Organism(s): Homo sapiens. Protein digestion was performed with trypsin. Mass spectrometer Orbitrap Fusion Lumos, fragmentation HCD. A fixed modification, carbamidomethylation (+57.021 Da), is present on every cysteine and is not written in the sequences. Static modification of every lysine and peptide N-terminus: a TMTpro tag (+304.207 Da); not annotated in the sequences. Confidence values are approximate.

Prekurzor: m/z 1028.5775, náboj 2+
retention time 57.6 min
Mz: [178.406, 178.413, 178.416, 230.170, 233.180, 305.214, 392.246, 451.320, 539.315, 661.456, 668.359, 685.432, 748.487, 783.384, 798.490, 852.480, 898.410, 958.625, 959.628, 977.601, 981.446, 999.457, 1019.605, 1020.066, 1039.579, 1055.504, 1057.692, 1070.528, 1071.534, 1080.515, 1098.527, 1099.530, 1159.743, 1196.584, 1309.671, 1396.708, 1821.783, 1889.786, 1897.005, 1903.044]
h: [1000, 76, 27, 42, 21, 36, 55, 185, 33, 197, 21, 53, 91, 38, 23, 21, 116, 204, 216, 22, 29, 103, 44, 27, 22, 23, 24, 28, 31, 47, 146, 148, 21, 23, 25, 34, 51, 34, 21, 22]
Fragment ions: 305.21: cleaved tag, 392.25: b1, 451.32: y1, 539.32: b2, 661.46: y3, 668.36: b3, 748.49: y4, 783.38: b4, 898.41: b5, 958.63: y6, 959.63: y6 iso1, 981.45: b6-H2O, 999.46: b6, 1020.07: p-NH3(2+), 1057.69: y7, 1070.53: a7, 1071.53: a7 iso1, 1080.52: b7-H2O, 1098.53: b7, 1099.53: b7 iso1
Assignment: SFEDDTVPLSPLK
Estimated confidence: high
Modified residues: only the fixed ones; Molecular formula: C81[13C]14H152N16[15N]4O29; Calculated mass: 2055.1385 Da; Intensity explained: 53%; Cleavages seen: 10 of 12; Protein match: Gamma-adducin (ADD3, Q9UEY8); Protein positions: 414-426; Organism: Homo sapiens; Measured neutral mass: 2055.140 Da; Order not shown by the fragments: P8-L9, P11-L12